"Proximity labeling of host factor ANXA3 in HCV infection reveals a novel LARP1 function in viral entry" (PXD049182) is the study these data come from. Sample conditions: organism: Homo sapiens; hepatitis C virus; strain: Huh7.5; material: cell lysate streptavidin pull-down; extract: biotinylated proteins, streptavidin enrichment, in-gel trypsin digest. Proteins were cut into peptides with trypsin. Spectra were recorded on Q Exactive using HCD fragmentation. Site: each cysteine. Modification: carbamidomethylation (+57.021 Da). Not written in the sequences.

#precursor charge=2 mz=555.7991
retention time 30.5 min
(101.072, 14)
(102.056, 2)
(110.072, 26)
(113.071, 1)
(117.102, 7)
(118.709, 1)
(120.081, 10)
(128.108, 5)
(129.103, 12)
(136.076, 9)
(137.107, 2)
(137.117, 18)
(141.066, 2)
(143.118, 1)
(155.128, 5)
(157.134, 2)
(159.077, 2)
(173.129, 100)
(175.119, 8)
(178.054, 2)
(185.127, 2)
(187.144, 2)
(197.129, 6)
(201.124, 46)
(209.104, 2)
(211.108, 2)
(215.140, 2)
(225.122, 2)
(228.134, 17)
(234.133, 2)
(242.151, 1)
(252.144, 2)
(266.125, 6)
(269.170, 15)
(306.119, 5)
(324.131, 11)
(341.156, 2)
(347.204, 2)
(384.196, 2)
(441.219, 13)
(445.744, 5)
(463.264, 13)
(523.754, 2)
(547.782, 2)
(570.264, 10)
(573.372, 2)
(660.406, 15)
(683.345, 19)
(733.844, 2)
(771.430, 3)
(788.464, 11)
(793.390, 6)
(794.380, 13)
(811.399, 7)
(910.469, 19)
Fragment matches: 101.072 [imm(Q)]; 102.056 [imm(E)]; 137.117 [y1-18]; 155.128 [y1]; 173.129 [a2]; 201.124 [b2]; 228.134 [internal VQ]; 242.151 [internal QL]; 252.144 [y2-17]; 269.170 [y2]; 384.196 [y3]; 441.219 [y4]; 570.264 [y5]; 683.345 [y6]; 793.390 [y7-18]; 794.380 [y7-17]; 811.399 [y7]; 910.469 [y8]
Leading candidate: TVVQLEGDNK(+8)
Match confidence: confident, 99%
Precursor mass error: +2.6 ppm | Intensity explained: 62% | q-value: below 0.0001 | Observed mass: 1109.584 Da | Residues whose order the peaks leave open: T1-V2